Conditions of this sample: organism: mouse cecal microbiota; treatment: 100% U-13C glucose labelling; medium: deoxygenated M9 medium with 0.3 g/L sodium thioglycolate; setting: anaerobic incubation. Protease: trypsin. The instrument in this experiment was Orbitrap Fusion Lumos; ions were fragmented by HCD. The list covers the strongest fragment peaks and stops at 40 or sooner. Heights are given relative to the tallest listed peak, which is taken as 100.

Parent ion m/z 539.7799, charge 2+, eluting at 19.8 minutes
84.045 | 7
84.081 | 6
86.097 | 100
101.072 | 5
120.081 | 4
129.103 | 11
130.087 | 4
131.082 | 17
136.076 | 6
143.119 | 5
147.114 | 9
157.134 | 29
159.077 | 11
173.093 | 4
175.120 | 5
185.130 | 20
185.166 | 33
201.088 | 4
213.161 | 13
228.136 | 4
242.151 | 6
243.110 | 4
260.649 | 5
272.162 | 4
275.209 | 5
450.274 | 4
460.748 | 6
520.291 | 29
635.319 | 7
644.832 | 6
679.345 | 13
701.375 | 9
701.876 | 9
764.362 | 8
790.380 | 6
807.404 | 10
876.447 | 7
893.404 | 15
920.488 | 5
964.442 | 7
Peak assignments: y1+ +K = 147.11, y4+ +GFV = 450.27, y6+ +ND = 679.35, y7+ +Q = 807.40, y8+ +L = 920.49, y8++ = 460.75, b2+ +SA = 159.08, b3+ +L = 272.16, y1-H2O+ = 129.10, y1-NH3+ = 130.09, y7-NH3+ = 790.38, a2+ = 131.08, internal-LQ = 242.15, internal-QN = 243.11, imm Q-NH3 = 84.05, imm K-NH3 = 84.08, imm L/I = 86.10, imm Q = 101.07, imm F = 120.08
Candidates: {"SALQNDGFVK": "firm"}
Modifications: none | Elemental formula: C47H75N13O16 | Calculated mass: 1077.5455 Da | Share of listed intensity explained: 50% | Bonds covered: 5 of 9 | Order not shown by the fragments: S1-A2, N5-D6, G7-V9
Further peaks fit a co-eluting peptide: LAEEDPTFR, charge 2, m/z 539.26; its peaks: y1+ = 175.12, b2+ = 185.13, y4+ = 520.29, y5+ = 635.32, y6+ = 764.36, y7+ = 893.40, y8+ = 964.44